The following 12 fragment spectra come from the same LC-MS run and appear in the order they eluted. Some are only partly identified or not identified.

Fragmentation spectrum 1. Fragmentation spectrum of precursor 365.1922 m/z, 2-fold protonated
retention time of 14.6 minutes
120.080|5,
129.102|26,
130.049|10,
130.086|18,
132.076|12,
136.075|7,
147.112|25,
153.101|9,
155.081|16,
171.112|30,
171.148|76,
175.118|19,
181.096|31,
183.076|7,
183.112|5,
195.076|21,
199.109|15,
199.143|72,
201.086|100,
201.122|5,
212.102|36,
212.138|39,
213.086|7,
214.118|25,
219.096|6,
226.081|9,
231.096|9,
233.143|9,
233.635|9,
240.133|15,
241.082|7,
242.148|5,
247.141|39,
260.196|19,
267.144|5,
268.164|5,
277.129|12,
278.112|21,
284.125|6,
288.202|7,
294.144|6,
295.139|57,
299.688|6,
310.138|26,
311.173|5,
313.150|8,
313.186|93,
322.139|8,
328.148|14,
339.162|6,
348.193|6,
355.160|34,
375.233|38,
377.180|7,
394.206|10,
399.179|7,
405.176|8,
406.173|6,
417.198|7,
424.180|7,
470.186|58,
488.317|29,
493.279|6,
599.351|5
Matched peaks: 219.096 -> y2, 417.198 -> y4, 199.143 -> b2, 313.186 -> b3, 201.086 -> y2-H2O, 493.279 -> b5-H2O, 171.148 -> a2, 295.139 -> int. NPT-H2O, 310.138 -> int. PTE-H2O, 311.173 -> int. VNP, 313.150 -> int. NPT, 328.148 -> int. PTE
Candidate sequences: {"VVNPTEA": 0.65}
Observed mass: 728.370 Da

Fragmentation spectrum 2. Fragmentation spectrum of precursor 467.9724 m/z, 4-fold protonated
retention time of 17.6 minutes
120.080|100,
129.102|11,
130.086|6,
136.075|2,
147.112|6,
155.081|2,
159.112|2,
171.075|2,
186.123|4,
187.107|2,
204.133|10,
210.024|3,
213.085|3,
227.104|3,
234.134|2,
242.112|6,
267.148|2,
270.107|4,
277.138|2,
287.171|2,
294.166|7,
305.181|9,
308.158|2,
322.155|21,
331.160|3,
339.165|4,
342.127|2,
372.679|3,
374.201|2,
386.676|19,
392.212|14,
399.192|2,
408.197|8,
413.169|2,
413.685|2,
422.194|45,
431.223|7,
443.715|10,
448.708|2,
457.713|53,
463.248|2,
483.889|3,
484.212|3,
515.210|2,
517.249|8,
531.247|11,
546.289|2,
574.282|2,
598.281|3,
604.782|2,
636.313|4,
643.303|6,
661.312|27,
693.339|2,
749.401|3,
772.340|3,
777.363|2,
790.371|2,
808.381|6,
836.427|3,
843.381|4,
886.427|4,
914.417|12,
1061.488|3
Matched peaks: 147.112 -> y1, 204.133 -> y2, 305.181 -> y3, 392.212 -> y4, 463.248 -> y5, 546.289 -> y6, 661.312 -> y7, 331.160 -> y7++, 808.381 -> y8, 294.166 -> b2, 431.223 -> b3, 643.303 -> b5, 322.155 -> b5++, 772.340 -> b6, 386.676 -> b6++, 843.381 -> b7, 422.194 -> b7++, 914.417 -> b8, 457.713 -> b8++, 1061.488 -> b9, 531.247 -> b9++, 604.782 -> b10++, 129.102 -> y1-H2O, 130.086 -> y1-NH3, 186.123 -> y2-H2O, 187.107 -> y2-NH3, 287.171 -> y3-H2O, 374.201 -> y4-H2O, 790.371 -> y8-H2O, 277.138 -> b2-NH3, 413.685 -> b7-NH3++, 448.708 -> b8-H2O++, 886.427 -> a8, 155.081 -> int. T(-18.01)A, 213.085 -> int. PD, 242.112 -> int. T(-18.01)AS, 270.107 -> int. DT(-18.01)A, 342.127 -> int. PDE, 120.080 -> imm F
Candidate sequences: {"HRHPDEAAFFDT(-18.01)ASTGK": 0.60, "HRHPDEAAFFD(-18.01)TASTGK": 0.30}
Species: Homo sapiens
Observed mass: 1867.860 Da

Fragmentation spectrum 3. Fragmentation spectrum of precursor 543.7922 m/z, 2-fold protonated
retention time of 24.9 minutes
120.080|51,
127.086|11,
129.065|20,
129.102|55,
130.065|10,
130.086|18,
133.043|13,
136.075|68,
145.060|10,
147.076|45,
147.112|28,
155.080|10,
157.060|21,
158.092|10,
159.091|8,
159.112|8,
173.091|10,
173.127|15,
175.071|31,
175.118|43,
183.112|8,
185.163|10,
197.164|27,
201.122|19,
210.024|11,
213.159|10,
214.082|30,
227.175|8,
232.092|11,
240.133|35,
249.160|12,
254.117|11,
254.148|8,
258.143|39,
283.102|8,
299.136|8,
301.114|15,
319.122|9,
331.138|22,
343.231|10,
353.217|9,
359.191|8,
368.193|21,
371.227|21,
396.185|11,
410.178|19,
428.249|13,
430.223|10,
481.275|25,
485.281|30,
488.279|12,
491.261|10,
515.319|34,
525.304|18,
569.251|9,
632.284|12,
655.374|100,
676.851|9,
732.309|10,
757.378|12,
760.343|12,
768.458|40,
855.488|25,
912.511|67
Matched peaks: 147.112 -> y1, 428.249 -> y4, 655.374 -> y6, 768.458 -> y7, 855.488 -> y8, 912.511 -> y9, 175.071 -> b2, 232.092 -> b3, 319.122 -> b4, 129.102 -> y1-H2O, 130.086 -> y1-NH3, 157.060 -> b2-H2O, 214.082 -> b3-H2O, 301.114 -> b4-H2O, 147.076 -> a2, 240.133 -> int. GSL-H2O, 258.143 -> int. GSL, 283.102 -> int. NN(-17.03)A, 371.227 -> int. GSLL, 396.185 -> int. LNN(-17.03)A
Candidate sequences: {"SSGSLLNN(-17.03)AIK": 0.65}
Observed mass: 1085.570 Da

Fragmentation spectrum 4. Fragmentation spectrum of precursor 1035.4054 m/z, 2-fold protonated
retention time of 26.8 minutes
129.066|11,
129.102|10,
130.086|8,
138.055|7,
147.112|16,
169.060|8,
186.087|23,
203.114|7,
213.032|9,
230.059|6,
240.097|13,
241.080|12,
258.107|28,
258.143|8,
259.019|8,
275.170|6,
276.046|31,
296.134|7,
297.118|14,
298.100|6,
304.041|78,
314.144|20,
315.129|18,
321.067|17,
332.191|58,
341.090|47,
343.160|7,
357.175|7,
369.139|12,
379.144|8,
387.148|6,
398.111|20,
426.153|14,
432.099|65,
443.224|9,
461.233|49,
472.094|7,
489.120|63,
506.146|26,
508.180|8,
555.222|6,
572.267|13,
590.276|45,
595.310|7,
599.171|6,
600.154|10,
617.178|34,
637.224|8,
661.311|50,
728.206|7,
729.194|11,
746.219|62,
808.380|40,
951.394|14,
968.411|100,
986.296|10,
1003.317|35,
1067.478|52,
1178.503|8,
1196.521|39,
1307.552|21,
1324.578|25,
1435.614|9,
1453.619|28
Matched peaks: 147.112 -> y1, 275.170 -> y2, 332.191 -> y3, 461.233 -> y4, 590.276 -> y5, 661.311 -> y6, 808.380 -> y7, 968.411 -> y8, 1067.478 -> y9, 1196.521 -> y10, 1324.578 -> y11, 1453.619 -> y12, 321.067 -> b2, 432.099 -> b3, 489.120 -> b4, 617.178 -> b5, 746.219 -> b6, 1003.317 -> b8, 129.102 -> y1-H2O, 130.086 -> y1-NH3, 258.143 -> y2-NH3, 443.224 -> y4-H2O, 572.267 -> y5-H2O, 1178.503 -> y10-H2O, 1307.552 -> y11-NH3, 1435.614 -> y12-H2O, 472.094 -> b4-NH3, 599.171 -> b5-H2O, 600.154 -> b5-NH3, 728.206 -> b6-H2O, 729.194 -> b6-NH3, 986.296 -> b8-NH3, 169.060 -> int. Q(-17.03)G, 186.087 -> int. GQ, 240.097 -> int. QE-H2O, 258.107 -> int. QE, 297.118 -> int. Q(-17.03)GQ, 315.129 -> int. GQE, 357.175 -> int. QEV, 369.139 -> int. EQE-H2O, 379.144 -> int. C(+57.02)FA, 387.148 -> int. EQE, 508.180 -> int. C(+57.02)FAE
Candidate sequences: {"C(+57.02)C(+57.02)Q(-17.03)GQEQEVC(+57.02)FAEEGQK": 0.70, "C(+57.02)C(+57.02)QGQ(-17.03)EQEVC(+57.02)FAEEGQK": 0.05}
Observed mass: 2068.796 Da

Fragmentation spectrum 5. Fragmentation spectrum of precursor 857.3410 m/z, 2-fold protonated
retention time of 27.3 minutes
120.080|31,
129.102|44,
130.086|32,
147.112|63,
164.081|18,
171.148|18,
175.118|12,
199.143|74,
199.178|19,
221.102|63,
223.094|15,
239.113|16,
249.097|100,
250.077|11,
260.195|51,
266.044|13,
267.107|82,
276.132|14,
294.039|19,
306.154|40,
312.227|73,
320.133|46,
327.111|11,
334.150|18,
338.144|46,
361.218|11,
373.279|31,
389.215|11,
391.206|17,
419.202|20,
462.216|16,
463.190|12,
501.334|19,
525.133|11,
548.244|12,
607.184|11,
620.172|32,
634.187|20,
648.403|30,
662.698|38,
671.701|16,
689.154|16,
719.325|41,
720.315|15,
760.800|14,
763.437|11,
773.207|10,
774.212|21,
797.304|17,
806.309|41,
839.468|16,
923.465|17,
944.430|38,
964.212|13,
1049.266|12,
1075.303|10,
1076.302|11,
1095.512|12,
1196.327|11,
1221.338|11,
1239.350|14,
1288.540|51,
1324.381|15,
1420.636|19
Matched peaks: 147.112 -> y1, 260.195 -> y2, 373.279 -> y3, 501.334 -> y4, 648.403 -> y5, 763.437 -> y6, 923.465 -> y7, 1095.512 -> y9, 267.107 -> b2, 338.144 -> b3, 129.102 -> y1-H2O, 130.086 -> y1-NH3, 249.097 -> b2-H2O, 320.133 -> b3-H2O, 419.202 -> b4-H2O, 773.207 -> b7-H2O, 1324.381 -> b11-NH3, 662.698 -> b11-NH3++, 239.113 -> a2, 276.132 -> int. FQ, 389.215 -> int. FQL, 120.080 -> imm F
Candidate sequences: {"EHAVEGDC(+57.02)DFQLLK + an iron(III) ion in place of three protons (+52.911 Da) (site open)": 0.90}
Species: Homo sapiens
Observed mass: 1712.667 Da

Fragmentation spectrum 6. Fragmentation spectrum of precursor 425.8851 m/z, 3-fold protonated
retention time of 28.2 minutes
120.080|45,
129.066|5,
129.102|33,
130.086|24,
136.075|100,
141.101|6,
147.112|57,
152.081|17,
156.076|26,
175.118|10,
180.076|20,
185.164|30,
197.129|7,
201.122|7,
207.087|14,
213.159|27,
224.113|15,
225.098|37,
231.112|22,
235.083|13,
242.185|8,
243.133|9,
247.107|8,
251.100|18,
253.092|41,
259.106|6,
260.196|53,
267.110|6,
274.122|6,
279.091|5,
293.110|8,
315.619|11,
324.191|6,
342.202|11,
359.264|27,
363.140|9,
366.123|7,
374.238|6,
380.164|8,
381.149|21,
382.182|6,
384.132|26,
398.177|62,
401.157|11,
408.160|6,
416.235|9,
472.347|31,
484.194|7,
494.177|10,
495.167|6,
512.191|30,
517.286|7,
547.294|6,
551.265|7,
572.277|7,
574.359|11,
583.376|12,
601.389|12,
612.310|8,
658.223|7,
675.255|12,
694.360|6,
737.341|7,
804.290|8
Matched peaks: 147.112 -> y1, 260.196 -> y2, 359.264 -> y3, 472.347 -> y4, 601.389 -> y5, 253.092 -> b2, 384.132 -> b3, 512.191 -> b4, 675.255 -> b5, 804.290 -> b6, 129.102 -> y1-H2O, 130.086 -> y1-NH3, 242.185 -> y2-H2O, 583.376 -> y5-H2O, 235.083 -> b2-H2O, 366.123 -> b3-H2O, 494.177 -> b4-H2O, 495.167 -> b4-NH3, 658.223 -> b5-NH3, 225.098 -> a2, 484.194 -> a4, 185.164 -> int. IV-CO, 213.159 -> int. IV, 243.133 -> int. EI, 293.110 -> int. YE, 324.191 -> int. EIV-H2O, 342.202 -> int. EIV, 136.075 -> imm Y
Candidate sequences: {"N(+0.98)HMQYEIVIK": 0.99}
Calculated mass: 1274.6329 Da
Error: +0.4 ppm
Species: Homo sapiens
Observed mass: 1274.633 Da

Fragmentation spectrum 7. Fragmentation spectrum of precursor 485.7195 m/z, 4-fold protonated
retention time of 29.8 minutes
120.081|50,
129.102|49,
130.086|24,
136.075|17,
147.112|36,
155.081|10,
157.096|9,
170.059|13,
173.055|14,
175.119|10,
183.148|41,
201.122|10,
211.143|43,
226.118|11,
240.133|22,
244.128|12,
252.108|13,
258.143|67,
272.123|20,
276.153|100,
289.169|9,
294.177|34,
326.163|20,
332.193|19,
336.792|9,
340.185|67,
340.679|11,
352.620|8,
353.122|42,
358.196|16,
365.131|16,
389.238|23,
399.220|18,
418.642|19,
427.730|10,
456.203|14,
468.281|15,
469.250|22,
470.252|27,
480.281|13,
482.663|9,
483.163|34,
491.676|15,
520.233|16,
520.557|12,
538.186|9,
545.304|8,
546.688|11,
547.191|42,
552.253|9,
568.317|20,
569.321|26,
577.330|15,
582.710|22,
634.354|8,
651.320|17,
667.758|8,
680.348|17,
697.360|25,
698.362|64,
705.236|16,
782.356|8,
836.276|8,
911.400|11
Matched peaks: 147.112 -> y1, 294.177 -> y2, 480.281 -> y4, 577.330 -> y5, 289.169 -> y5++, 651.320 -> b5, 326.163 -> b5++, 782.356 -> b6, 482.663 -> b7++, 546.688 -> b8++, 129.102 -> y1-H2O, 130.086 -> y1-NH3, 276.153 -> b2-H2O, 389.238 -> b3-H2O, 272.123 -> int. SPS, 120.081 -> imm F
Candidate sequences: {"HRLEDMEQALSPSVFK with an iron(III) ion in place of three protons (+52.911 Da) (unlocalised)": 0.90}
Species: Homo sapiens
Observed mass: 1938.849 Da

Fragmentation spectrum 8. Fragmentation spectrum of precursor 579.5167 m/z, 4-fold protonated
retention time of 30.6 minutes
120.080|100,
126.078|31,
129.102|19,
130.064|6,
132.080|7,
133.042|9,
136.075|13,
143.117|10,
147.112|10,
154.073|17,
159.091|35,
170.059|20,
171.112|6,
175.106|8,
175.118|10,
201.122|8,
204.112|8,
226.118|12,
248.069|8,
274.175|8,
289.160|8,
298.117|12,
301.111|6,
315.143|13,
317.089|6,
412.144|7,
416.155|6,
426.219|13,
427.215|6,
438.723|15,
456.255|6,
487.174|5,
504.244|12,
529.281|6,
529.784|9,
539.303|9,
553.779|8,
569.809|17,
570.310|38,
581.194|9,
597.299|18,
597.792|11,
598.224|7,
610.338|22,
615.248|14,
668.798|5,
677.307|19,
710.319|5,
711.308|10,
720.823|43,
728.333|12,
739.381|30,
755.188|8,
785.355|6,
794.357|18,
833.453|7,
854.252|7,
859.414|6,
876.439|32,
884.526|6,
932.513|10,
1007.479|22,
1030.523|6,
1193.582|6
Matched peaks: 175.118 -> y1, 289.160 -> y2, 426.219 -> y3, 539.303 -> y4, 610.338 -> y5, 739.381 -> y6, 876.439 -> y7, 438.723 -> y7++, 1007.479 -> y8, 504.244 -> y8++, 553.779 -> y9++, 1193.582 -> y10, 677.307 -> y11++, 720.823 -> y12++, 794.357 -> y13++, 710.319 -> y18+++, 315.143 -> b2, 615.248 -> b5, 728.333 -> b6, 859.414 -> y7-NH3, 668.798 -> y11-NH3++, 785.355 -> y13-H2O++, 298.117 -> b2-NH3, 598.224 -> b5-NH3, 711.308 -> b6-NH3, 248.069 -> int. SC(+57.02), 301.111 -> int. QGN(+0.98), 120.080 -> imm F, 133.042 -> imm C(cam), 159.091 -> imm W
Candidate sequences: {"WQQGN(+0.98)IFSC(+57.02)SVMHEALHNR": 0.60, "WQQ(+0.98)GNIFSC(+57.02)SVMHEALHNR": 0.35}
Species: Homo sapiens
Observed mass: 2314.038 Da

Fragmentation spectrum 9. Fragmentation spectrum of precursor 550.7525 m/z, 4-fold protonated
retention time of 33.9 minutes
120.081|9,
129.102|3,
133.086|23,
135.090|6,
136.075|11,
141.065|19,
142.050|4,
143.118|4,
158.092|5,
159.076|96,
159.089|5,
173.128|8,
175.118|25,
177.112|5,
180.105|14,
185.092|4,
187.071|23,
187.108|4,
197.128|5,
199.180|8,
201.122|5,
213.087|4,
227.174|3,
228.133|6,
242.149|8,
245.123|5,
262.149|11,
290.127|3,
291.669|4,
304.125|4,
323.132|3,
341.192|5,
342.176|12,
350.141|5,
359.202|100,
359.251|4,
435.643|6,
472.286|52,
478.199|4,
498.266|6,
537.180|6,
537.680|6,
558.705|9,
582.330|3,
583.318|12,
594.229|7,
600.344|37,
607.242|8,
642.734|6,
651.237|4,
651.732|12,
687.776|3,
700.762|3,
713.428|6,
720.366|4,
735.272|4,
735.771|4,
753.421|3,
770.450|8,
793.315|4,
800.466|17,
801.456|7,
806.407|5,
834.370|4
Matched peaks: 175.118 -> y1, 262.149 -> y2, 359.202 -> y3, 180.105 -> y3++, 472.286 -> y4, 600.344 -> y5, 713.428 -> y6, 800.466 -> y7, 187.071 -> b2, 537.180 -> b9++, 651.237 -> b11++, 700.762 -> b12++, 158.092 -> y1-NH3, 245.123 -> y2-NH3, 341.192 -> y3-H2O, 342.176 -> y3-NH3, 228.133 -> y4-NH3++, 582.330 -> y5-H2O, 583.318 -> y5-NH3, 291.669 -> y5-H2O++, 735.272 -> b13-H2O++, 735.771 -> b13-NH3++, 159.076 -> a2, 173.128 -> int. SL-CO, 185.092 -> int. PS, 187.108 -> int. VS, 201.122 -> int. SL, 242.149 -> int. LQ, 537.680 -> b9++ 13C
Candidate sequences: {"DAPDHQELNLDVSLQLPSR and an iron(III) ion in place of three protons (+52.911 Da), position not fixed by the fragments": 0.90}
Species: Homo sapiens
Observed mass: 2198.981 Da

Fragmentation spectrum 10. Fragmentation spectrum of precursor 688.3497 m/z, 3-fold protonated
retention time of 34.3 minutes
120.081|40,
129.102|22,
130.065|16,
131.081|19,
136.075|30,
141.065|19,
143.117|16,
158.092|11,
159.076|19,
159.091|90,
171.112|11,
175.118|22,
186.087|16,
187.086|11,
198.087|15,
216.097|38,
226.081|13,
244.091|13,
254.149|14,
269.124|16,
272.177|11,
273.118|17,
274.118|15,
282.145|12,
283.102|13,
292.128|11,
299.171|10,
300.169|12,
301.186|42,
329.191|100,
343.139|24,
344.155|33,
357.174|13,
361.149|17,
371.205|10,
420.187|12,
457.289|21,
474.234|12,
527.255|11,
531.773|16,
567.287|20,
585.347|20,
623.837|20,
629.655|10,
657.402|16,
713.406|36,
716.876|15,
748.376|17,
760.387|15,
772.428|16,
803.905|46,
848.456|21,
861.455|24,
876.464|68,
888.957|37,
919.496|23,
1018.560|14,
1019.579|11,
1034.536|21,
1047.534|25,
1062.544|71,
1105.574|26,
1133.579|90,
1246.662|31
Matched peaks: none made
Candidate sequences: unidentified
Observed mass: 2062.027 Da

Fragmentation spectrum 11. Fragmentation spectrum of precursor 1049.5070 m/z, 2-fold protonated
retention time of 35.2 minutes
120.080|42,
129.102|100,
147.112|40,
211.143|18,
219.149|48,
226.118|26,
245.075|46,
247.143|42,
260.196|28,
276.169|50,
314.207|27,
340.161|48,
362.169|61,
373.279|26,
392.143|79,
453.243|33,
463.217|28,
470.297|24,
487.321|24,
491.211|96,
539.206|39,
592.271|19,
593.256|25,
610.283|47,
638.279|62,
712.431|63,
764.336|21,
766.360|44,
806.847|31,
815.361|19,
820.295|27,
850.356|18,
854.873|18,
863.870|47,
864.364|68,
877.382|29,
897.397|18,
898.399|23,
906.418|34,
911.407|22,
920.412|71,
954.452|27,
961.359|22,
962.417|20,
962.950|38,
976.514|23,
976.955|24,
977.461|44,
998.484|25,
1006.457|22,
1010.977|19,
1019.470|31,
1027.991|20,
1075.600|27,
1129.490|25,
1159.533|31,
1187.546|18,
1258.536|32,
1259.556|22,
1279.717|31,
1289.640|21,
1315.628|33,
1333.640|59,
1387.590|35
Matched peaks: 147.112 -> y1, 260.196 -> y2, 373.279 -> y3, 487.321 -> y4, 712.431 -> y6, 247.143 -> b2, 362.169 -> b3, 491.211 -> b4, 638.279 -> b5, 976.514 -> b8, 129.102 -> y1-H2O, 470.297 -> y4-NH3, 219.149 -> a2, 463.217 -> a4, 610.283 -> a5, 340.161 -> int. PQN, 392.143 -> int. FDE, 453.243 -> int. PQNL, 120.080 -> imm F
Candidate sequences: {"VFDEFKPLVEEPQNLIK, carrying an iron(III) ion in place of three protons (+52.911 Da) at an undetermined site": 0.90}
Species: Homo sapiens
Observed mass: 2096.999 Da

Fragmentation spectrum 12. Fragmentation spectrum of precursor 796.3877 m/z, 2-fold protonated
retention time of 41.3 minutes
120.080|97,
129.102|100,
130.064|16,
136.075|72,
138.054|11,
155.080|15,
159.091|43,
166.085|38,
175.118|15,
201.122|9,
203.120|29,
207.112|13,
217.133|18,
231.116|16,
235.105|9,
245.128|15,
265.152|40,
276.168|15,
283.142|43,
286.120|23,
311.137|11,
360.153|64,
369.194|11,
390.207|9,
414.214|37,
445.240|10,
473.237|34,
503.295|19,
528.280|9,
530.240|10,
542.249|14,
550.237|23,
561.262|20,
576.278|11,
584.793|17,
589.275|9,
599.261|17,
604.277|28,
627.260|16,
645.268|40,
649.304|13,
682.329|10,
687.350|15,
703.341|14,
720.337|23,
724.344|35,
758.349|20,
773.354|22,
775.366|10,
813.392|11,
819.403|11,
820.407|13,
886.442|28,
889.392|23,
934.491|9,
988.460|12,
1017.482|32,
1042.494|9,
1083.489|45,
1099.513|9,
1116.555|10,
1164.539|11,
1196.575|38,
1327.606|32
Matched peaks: 166.085 -> y1, 265.152 -> y2, 311.137 -> b2, 724.344 -> b6, 1083.489 -> b9, 542.249 -> b9++, 1196.575 -> b10, 1327.606 -> b11, 576.278 -> b5-NH3, 283.142 -> a2, 286.120 -> int. PGM, 360.153 -> int. PFD, 414.214 -> int. KPGM, 473.237 -> int. PFDL, 530.240 -> int. PGMPF, 604.277 -> int. PFDLM, 645.268 -> int. PGMPFD, 703.341 -> int. PFDLMV, 120.080 -> imm F, 136.075 -> imm Y
Candidate sequences: {"YFKPGMPFDLMVF": 0.99}
Calculated mass: 1590.7615 Da
Error: -0.4 ppm
Species: Homo sapiens
Observed mass: 1590.761 Da

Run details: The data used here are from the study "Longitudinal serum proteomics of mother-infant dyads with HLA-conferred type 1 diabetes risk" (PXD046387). Biological source: Homo sapiens. Serum diluted in 8 M urea, reduced (DTT), alkylated (IAA), trypsin digested, SepPak desalted; 500 ng on EASY-nLC 1200 with 40 cm C18 column, Q Exactive HF, data-dependent top-15 HCD. Recorded for this sample: material: cord blood serum; clinical group: HLA-conferred type 1 diabetes risk; time: birth. Protease for the digest: trypsin. Fragmentation: HCD; instrument: Q Exactive HF.